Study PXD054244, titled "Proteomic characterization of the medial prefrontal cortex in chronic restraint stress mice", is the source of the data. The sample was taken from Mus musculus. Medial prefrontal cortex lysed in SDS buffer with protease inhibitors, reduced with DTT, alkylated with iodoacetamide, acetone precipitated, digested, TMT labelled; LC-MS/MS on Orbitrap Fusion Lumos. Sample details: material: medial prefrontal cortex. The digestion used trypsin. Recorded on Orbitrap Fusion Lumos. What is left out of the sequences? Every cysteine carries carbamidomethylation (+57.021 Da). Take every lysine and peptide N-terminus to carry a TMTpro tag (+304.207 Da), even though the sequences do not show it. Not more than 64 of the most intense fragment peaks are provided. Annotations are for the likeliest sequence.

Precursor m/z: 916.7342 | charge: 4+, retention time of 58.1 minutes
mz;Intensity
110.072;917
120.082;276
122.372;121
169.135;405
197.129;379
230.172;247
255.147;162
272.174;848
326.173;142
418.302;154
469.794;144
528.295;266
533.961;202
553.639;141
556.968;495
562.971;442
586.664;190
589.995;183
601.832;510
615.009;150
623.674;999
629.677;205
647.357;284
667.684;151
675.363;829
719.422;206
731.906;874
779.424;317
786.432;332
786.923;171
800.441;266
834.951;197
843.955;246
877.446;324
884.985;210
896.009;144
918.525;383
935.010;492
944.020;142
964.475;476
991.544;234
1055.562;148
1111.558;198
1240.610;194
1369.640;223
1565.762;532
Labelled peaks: y2+ = 272.17; y5+ = 647.36; y7+ = 877.45; y8+ = 964.48; y9+ = 1111.56; y11+ = 1369.64; y13+ = 1565.76; b1+ = 418.30; b4+ = 719.42; b6+ = 918.53; b7++ = 528.30; b8++ = 601.83; b9++ = 675.36; b10++ = 731.91; b11++ = 800.44; b11+++ = 533.96; b12++ = 843.96; b12+++ = 562.97; b14++ = 944.02; b14+++ = 629.68; y2-NH3+ = 255.15; b12-H2O++ = 834.95; b13-NH3++ = 884.99; b14-H2O++ = 935.01; b15-H2O++ = 991.54; int VP-CO = 169.14; int VP = 197.13; int PVE = 326.17; H immonium = 110.07; F immonium = 120.08
Candidates, best first:
1. LTAEQAHFFLHSVTLVPVEEFSTEFVEPR | 99%
Monoisotopic mass: 3662.8945 Da
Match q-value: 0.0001
Protein: Laminin subunit alpha-5 (Lama5, Q61001)
Protein's organism: Mus musculus